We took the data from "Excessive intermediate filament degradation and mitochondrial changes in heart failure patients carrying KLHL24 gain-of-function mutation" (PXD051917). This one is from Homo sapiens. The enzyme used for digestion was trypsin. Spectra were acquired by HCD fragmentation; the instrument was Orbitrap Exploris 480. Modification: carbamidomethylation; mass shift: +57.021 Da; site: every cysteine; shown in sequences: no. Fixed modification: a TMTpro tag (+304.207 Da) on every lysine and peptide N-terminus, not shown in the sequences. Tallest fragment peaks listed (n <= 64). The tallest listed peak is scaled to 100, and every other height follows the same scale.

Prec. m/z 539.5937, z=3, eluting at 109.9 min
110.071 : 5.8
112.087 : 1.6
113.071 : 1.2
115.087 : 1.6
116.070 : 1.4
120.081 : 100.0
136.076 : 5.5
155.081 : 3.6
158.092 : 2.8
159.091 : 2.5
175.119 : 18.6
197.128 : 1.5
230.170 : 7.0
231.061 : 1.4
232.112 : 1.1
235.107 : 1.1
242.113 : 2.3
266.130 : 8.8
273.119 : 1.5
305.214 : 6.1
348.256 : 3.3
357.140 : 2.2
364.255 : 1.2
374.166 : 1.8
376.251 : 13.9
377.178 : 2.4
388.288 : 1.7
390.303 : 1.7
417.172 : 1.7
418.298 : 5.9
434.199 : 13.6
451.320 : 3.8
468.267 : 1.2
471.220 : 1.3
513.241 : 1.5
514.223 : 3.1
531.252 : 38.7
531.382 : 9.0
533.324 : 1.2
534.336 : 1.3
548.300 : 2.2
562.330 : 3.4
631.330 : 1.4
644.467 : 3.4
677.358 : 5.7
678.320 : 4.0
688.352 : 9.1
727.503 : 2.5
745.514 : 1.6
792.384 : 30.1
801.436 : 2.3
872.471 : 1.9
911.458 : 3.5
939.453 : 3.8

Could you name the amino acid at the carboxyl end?
R = arginine.

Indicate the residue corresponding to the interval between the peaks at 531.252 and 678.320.
The step is 147.068; phenylalanine (F) has residue mass 147.068 and matches it.

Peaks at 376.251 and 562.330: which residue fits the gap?
They sit 186.079 apart, and that matches tryptophan (W) (residue mass 186.079).

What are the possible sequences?
AWDDFFPGSDR (0.99)

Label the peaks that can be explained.
R-17 immonium 112.087, F immonium 120.081, internal-PG 155.081, y1-17 158.092, W immonium 159.091, y1 175.119, internal-DD 231.061, internal-PGS 242.113, y5^2+ 266.130, y2-17 273.119, tag ion 305.214, a1 348.256, internal-PGSD 357.140, b1 376.251, y3 377.178, y4-17 417.172, y4 434.199, y5-18 513.241, y5-17 514.223, y5 531.252, a2 534.336, b2 562.330, b3 677.358, y6 678.320, b4 792.384, a5 911.458, b5 939.453

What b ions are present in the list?
b1, b2, b3, b4 and b5.

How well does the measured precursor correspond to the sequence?
The m/z calculates to 539.5937, so the error is +0.1 ppm.

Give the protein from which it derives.
PRA1 family protein 3 (ARL6IP5, O75915), residues 10 to 20.